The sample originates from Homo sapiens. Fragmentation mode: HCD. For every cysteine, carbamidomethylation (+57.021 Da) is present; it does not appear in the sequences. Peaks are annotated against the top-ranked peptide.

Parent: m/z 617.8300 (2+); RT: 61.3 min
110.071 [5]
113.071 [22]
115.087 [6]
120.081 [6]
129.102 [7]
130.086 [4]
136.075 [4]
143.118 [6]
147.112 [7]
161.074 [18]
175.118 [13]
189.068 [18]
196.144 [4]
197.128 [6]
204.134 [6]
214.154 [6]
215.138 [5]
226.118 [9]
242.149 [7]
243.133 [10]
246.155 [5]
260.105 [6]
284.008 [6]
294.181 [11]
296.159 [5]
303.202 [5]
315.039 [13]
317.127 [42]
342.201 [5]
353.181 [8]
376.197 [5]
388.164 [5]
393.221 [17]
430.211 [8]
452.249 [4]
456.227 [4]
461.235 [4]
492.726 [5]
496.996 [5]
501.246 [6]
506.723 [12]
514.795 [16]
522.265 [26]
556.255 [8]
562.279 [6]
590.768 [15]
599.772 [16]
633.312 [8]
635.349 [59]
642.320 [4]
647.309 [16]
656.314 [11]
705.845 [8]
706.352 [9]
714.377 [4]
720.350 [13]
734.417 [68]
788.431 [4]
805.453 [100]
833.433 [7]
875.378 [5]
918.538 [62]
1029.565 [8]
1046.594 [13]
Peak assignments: 805.45 is y7 | 734.42 is y6 | 918.54 is y8 | 635.35 is y5 | 317.13 is b3 | 522.27 is y4 | 189.07 is b2 | 161.07 is a2 | 393.22 is y3 | 514.80 is y9-H2O 2+ | 175.12 is y1 | 1046.59 is y9 | 243.13 is internal IE | 1029.57 is y9-NH3 | 430.21 is b4 | 242.15 is internal QL | 501.25 is b5 | 120.08 is immonium F | 260.11 is internal MQ | 214.15 is internal QL-CO | 376.20 is y3-NH3 | 215.14 is internal IE-CO | 246.16 is y2 | 342.20 is internal VIE | 461.24 is internal IEFA | 788.43 is y7-NH3
Suggested sequence: GMQLAVIEFAR
Probability: 0.99
PTMs: none
Precursor mass error: -6.9 ppm
Share of listed intensity explained: 64%
Cleavages seen: 9 of 10
Protein: CTP synthase 2 (CTPS2, Q9NRF8)
Location: 401-411
Order not shown by the fragments: G1-M2